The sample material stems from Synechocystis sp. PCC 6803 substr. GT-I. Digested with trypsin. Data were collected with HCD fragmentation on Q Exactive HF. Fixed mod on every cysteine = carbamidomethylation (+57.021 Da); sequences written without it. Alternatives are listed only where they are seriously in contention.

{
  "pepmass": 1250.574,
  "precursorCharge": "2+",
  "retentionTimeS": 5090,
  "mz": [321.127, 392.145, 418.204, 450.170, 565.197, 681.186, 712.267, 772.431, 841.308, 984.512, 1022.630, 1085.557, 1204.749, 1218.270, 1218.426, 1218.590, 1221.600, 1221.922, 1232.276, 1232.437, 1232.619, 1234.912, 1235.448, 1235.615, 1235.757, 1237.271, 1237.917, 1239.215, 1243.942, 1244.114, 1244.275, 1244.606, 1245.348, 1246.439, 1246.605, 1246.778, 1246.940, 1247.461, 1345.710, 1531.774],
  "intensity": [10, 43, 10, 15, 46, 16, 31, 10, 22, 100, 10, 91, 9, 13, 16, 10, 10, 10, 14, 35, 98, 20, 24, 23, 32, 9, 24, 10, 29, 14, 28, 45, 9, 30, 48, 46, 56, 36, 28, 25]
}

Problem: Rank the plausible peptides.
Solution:
* [Acetyl]-MFEDFEQDALFTPDQLLENR, firm, 99%

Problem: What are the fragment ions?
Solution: b2+ at 321.127; int FED at 392.145; y3+ at 418.204; b3+ at 450.170; b4+ at 565.197; b5+ at 712.267; y6+ at 772.431; b6+ at 841.308; y8+ at 984.512; y9+ at 1085.557; y10+ at 1232.619; y11+ at 1345.710; y13+ at 1531.774

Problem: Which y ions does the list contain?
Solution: y3, y6, y8, y9, y10, y11 and y13.

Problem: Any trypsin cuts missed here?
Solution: Zero.